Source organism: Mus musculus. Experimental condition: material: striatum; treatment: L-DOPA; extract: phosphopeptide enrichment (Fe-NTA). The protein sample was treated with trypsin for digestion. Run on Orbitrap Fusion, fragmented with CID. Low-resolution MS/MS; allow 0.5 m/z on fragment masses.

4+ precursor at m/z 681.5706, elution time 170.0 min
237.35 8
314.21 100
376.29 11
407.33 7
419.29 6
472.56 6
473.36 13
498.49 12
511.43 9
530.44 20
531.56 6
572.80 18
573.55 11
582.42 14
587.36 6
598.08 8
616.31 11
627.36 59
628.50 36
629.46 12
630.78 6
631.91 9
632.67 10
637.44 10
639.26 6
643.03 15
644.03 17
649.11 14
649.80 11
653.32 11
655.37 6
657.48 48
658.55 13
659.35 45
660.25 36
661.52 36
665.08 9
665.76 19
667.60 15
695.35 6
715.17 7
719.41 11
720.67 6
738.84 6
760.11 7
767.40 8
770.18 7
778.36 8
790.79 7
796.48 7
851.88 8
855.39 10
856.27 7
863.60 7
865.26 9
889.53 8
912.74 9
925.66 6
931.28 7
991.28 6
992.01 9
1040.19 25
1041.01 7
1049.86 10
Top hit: [TMT6plex]-DQGEPVS[Phospho]PSEDEPFSWPGPK[TMT6plex]
Confidence: 80%
Alternatives: [TMT6plex]-DQGEPVSPS[Phospho]EDEPFSWPGPK[TMT6plex] (confidence 15%)
Protein match: Rho GTPase-activating protein 21 (Arhgap21, Q6DFV3)
Position in protein: 36-55
Organism: Mus musculus
Precursor neutral mass: 2722.253 Da
What each peak is for the first candidate:
237.35 8 none
314.21 100 y(4)^2
376.29 11 y(1)
407.33 7 y(5)^2
419.29 6 none
472.56 6 none
473.36 13 y(2) or b(2)
498.49 12 none
511.43 9 none
530.44 20 y(3) or b(3)
531.56 6 none
572.80 18 none
573.55 11 none
582.42 14 none
587.36 6 none
598.08 8 none
616.31 11 none
627.36 59 y(4)
628.50 36 none
629.46 12 none
630.78 6 none
631.91 9 none
632.67 10 none
637.44 10 y(9)^2
639.26 6 none
643.03 15 none
644.03 17 none
649.11 14 none
649.80 11 none
653.32 11 none
655.37 6 none
657.48 48 p-98^4
658.55 13 none
659.35 45 b(4)
660.25 36 none
661.52 36 none
665.08 9 none
665.76 19 none
667.60 15 none
695.35 6 none
715.17 7 none
719.41 11 none
720.67 6 none
738.84 6 none
760.11 7 none
767.40 8 none
770.18 7 none
778.36 8 none
790.79 7 none
796.48 7 y(5)-17
851.88 8 none
855.39 10 b(6)
856.27 7 b(6) isotope
863.60 7 b(14)-98^2
865.26 9 none
889.53 8 none
912.74 9 b(14)^2
925.66 6 none
931.28 7 none
991.28 6 none
992.01 9 none
1040.19 25 b(16)-18^2
1041.01 7 none
1049.86 10 none